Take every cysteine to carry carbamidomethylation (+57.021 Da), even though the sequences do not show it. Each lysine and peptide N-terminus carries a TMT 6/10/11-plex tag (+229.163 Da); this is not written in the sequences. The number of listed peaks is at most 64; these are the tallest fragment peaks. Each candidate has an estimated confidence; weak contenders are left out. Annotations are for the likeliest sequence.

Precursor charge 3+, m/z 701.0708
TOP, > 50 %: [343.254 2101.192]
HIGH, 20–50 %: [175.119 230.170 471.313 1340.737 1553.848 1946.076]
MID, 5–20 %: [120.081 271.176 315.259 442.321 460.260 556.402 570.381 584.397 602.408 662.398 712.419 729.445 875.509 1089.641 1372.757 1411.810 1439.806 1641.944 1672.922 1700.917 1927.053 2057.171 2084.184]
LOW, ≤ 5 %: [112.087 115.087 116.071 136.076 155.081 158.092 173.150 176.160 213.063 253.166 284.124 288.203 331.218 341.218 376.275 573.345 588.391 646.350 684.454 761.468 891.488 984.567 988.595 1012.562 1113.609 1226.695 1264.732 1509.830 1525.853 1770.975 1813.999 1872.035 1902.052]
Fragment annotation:
- 112.087: imm. R-NH3
- 120.081: imm. F
- 158.092: y1-NH3
- 175.119: y1
- 230.170: intact tag
- 271.176: y2-NH3
- 284.124: internal-PGE
- 288.203: y2
- 331.218: b1
- 460.260: b2
- 573.345: b3
- 662.398: y5
- 712.419: b4-NH3
- 729.445: b4
- 761.468: y6
- 875.509: y7
- 984.567: a7
- 988.595: y8
- 1012.562: b7
- 1089.641: y9
- 1113.609: b8
- 1226.695: b9
- 1340.737: b10
- 1372.757: y12
- 1411.810: a11
- 1439.806: b11
- 1525.853: a12
- 1553.848: b12
- 1641.944: y14
- 1672.922: a13
- 1700.917: b13
- 1770.975: y15
- 1813.999: b14
- 2101.192: parent
Best candidate: TELRPGETLNVNFLLR
Confidence: 99%
Modifications: only the fixed ones
Formula: C91[13C]4H158N25[15N]O27
Calculated monoisotopic mass: 2100.1894 Da
Share of listed intensity explained: 60%
Backbone bonds with an ion: 13 of 15
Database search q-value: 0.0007
Organism: Homo sapiens

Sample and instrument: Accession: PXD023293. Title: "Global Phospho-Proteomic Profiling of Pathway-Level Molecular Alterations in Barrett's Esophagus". The sample was taken from Homo sapiens. The sample: material: esophageal biopsy; multiplexed: Barrett's esophagus, paired adjacent normal and non-Barrett's control biopsies. The digesting enzyme was trypsin. The peptides were measured on Q Exactive HF-X. Processing: isotope clusters collapsed and converted to charge 1; other peaks left as measured.